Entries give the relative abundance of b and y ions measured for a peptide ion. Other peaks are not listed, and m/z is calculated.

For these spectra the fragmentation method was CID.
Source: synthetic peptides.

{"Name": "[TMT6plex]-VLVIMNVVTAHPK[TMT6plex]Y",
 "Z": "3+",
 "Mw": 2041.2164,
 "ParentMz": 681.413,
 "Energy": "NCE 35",
 "mz_values": [318.700, 329.239, 387.229, 422.748, 442.323, 473.271, 522.806, 539.339, 541.391, 572.340, 629.361, 636.392, 654.475, 694.882, 703.923, 751.424, 752.450, 773.451, 785.516, 800.958, 844.488, 857.500, 899.559, 945.536, 998.627, 1044.604, 1097.695, 1198.743, 1269.780],
 "intensity_values": [1, 3, 6, 2, 3, 6, 5, 10, 10, 2, 1, 100, 23, 4, 15, 3, 3, 18, 11, 1, 10, 6, 24, 15, 11, 6, 8, 4, 1],
 "annotation": ["y3 2+", "b1", "y4 2+", "y5 2+", "b2", "y6 2+", "y7 2+", "y2", "b3", "y8 2+", "y9 2+", "y3", "b4", "y10 2+", "b11 2+", "y11 2+", "b12 2+", "y4", "b5", "y12 2+", "y5", "y13 2+", "b6", "y6", "b7", "y7", "b8", "b9", "b10"]}

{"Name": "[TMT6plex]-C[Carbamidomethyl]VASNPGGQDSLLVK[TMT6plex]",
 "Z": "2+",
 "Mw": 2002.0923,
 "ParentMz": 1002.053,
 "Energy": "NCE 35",
 "mz_values": [376.276, 390.201, 475.344, 489.269, 560.306, 588.428, 621.866, 647.338, 701.512, 761.381, 788.544, 858.434, 903.571, 915.456, 972.477, 1031.630, 1088.651, 1100.536, 1145.673, 1215.562, 1242.725, 1302.595, 1356.768, 1415.679, 1443.800, 1514.838, 1528.763, 1613.906, 1627.831],
 "intensity_values": [23, 18, 16, 18, 25, 16, 3, 18, 6, 95, 56, 4, 11, 7, 6, 2, 9, 7, 12, 41, 100, 4, 11, 9, 17, 13, 15, 6, 20],
 "annotation": ["y1", "b1", "y2", "b2", "b3", "y3", "y10 2+", "b4", "y4", "b5", "y5", "b6", "y6", "b7", "b8", "y7", "y8", "b9", "y9", "b10", "y10", "b11", "y11", "b12", "y12", "y13", "b13", "y14", "b14"]}

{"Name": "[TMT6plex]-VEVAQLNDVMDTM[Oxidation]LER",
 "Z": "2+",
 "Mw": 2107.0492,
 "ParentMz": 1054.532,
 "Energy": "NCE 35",
 "mz_values": [329.239, 458.281, 557.350, 628.387, 665.329, 756.445, 869.529, 911.396, 983.572, 1010.465, 1098.599, 1125.491, 1197.668, 1239.534, 1328.708, 1352.618, 1443.735, 1480.677, 1551.714, 1650.783],
 "intensity_values": [10, 50, 40, 40, 50, 60, 50, 20, 30, 50, 100, 10, 40, 30, 20, 20, 100, 10, 20, 10],
 "annotation": ["b1", "b2", "b3", "b4", "y5", "b5", "b6", "y7", "b7", "y8", "b8", "y9", "b9", "y10", "b10", "y11", "b11", "y12", "y13", "y14"]}

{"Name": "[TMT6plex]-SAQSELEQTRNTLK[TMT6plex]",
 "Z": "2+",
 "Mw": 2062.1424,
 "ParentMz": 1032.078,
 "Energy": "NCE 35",
 "mz_values": [317.202, 376.276, 388.239, 489.360, 516.298, 545.333, 590.407, 603.330, 609.854, 666.396, 680.357, 704.450, 730.917, 732.373, 737.378, 774.433, 787.902, 838.462, 844.444, 845.457, 860.552, 873.981, 961.599, 974.499, 1089.658, 1102.558, 1203.605, 1218.700, 1331.784, 1359.707, 1460.827, 1473.750, 1547.859, 1574.797, 1675.918, 1687.881, 1746.955],
 "intensity_values": [9, 54, 20, 23, 29, 9, 9, 23, 7, 27, 9, 54, 12, 73, 9, 11, 29, 12, 29, 43, 36, 23, 30, 100, 75, 30, 11, 34, 61, 18, 18, 5, 32, 9, 9, 36, 11],
 "annotation": ["b1", "y1", "b2", "y2", "b3", "y7 2+", "y3", "b4", "y8 2+", "y9 2+", "b10 2+", "y4", "y10 2+", "b5", "b11 2+", "y11 2+", "b12 2+", "y12 2+", "b13 2+", "b6", "y5", "y13 2+", "y6", "b7", "y7", "b8", "b9", "y8", "y9", "b10", "y10", "b11", "y11", "b12", "y12", "b13", "y13"]}

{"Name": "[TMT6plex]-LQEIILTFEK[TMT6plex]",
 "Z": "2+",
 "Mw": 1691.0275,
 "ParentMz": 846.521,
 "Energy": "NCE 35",
 "mz_values": [343.254, 376.276, 471.313, 505.318, 600.355, 652.387, 713.440, 753.434, 826.524, 866.518, 939.608, 979.603, 1040.655, 1092.687, 1187.724, 1221.729, 1316.766, 1349.788],
 "intensity_values": [26, 40, 30, 26, 100, 49, 97, 93, 90, 85, 71, 95, 30, 56, 3, 32, 26, 41],
 "annotation": ["b1", "y1", "b2", "y2", "b3", "y3", "b4", "y4", "b5", "y5", "b6", "y6", "b7", "y7", "b8", "y8", "b9", "y9"]}

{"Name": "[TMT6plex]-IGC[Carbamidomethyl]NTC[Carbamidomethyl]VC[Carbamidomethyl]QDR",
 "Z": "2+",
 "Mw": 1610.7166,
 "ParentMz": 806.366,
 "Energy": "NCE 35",
 "mz_values": [290.146, 343.254, 400.276, 418.204, 419.171, 469.695, 560.306, 578.235, 635.242, 674.349, 677.304, 775.397, 837.334, 935.428, 938.382, 1034.496, 1052.425, 1194.527, 1212.455, 1269.477, 1322.585, 1437.612],
 "intensity_values": [2, 26, 14, 5, 1, 4, 12, 20, 1, 26, 12, 39, 16, 45, 20, 63, 20, 20, 17, 100, 8, 82],
 "annotation": ["y2", "b1", "b2", "y3", "y6 2+", "y7 2+", "b3", "y4", "y10 2+", "b4", "y5", "b5", "y6", "b6", "y7", "b7", "y8", "b8", "y9", "y10", "b9", "b10"]}

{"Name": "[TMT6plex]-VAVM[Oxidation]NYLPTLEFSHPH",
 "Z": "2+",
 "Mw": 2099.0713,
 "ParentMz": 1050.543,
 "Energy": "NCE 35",
 "mz_values": [329.239, 400.276, 477.220, 499.344, 624.289, 646.380, 753.331, 760.422, 850.909, 923.486, 924.482, 967.463, 973.008, 1064.516, 1177.600, 1234.670, 1340.663, 1347.754, 1454.706, 1476.797, 1623.865, 1710.897, 1771.847, 1847.956, 1945.009],
 "intensity_values": [7, 14, 7, 14, 21, 7, 14, 14, 7, 43, 50, 7, 100, 43, 21, 7, 7, 14, 14, 21, 14, 29, 14, 29, 14],
 "annotation": ["b1", "b2", "y4", "b3", "y5", "b4", "y6", "b5", "y14 2+", "b6", "b14 2+", "y8", "b15 2+", "y9", "y10", "b9", "y11", "b10", "y12", "b11", "b12", "b13", "y15", "b14", "b15"]}

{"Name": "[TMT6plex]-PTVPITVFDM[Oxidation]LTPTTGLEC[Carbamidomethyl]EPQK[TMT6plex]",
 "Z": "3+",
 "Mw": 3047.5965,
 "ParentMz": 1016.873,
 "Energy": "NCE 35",
 "mz_values": [376.276, 428.271, 445.734, 504.334, 527.339, 566.797, 595.308, 601.387, 624.392, 645.832, 696.356, 730.430, 737.476, 744.882, 795.406, 838.524, 890.460, 925.466, 937.592, 982.979, 1056.513, 1084.660, 1106.047, 1132.587, 1156.571, 1189.608, 1199.687, 1213.113, 1261.640, 1290.656, 1311.174, 1346.723, 1361.698, 1391.704, 1459.807, 1488.757, 1560.854, 1657.907, 1758.955, 1860.003],
 "intensity_values": [48, 8, 4, 12, 40, 4, 8, 100, 12, 12, 4, 40, 24, 76, 40, 20, 56, 12, 52, 32, 20, 24, 4, 12, 12, 48, 20, 8, 12, 16, 8, 12, 8, 8, 16, 60, 68, 8, 8, 4],
 "annotation": ["y1", "b2", "y5 2+", "y2", "b3", "y7 2+", "y8 2+", "y3", "b4", "y9 2+", "y10 2+", "y4", "b5", "y11 2+", "y12 2+", "b6", "y5", "y14 2+", "b7", "y15 2+", "y16 2+", "b8", "y17 2+", "y7", "y18 2+", "y8", "b9", "y19 2+", "y20 2+", "y9", "y21 2+", "b10", "y22 2+", "y10", "b11", "y11", "b12", "b13", "b14", "b15"]}

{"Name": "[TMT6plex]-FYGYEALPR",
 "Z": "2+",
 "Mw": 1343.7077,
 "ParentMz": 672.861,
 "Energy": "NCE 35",
 "mz_values": [272.172, 293.171, 377.239, 385.256, 456.293, 540.302, 585.336, 597.323, 748.399, 760.387, 805.420, 889.429, 960.466, 968.484, 1073.551, 1170.603],
 "intensity_values": [14, 1, 34, 4, 100, 18, 6, 17, 6, 24, 33, 86, 53, 52, 52, 5],
 "annotation": ["y2", "y5 2+", "b1", "y3", "y4", "b2", "y5", "b3", "y6", "b4", "y7", "b5", "b6", "y8", "b7", "b8"]}

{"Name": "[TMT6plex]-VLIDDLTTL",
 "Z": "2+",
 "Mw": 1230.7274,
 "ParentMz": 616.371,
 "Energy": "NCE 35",
 "mz_values": [233.150, 334.197, 555.407, 785.461, 898.545, 999.592],
 "intensity_values": [41, 12, 6, 6, 41, 100],
 "annotation": ["y2", "y3", "b3", "b5", "b6", "b7"]}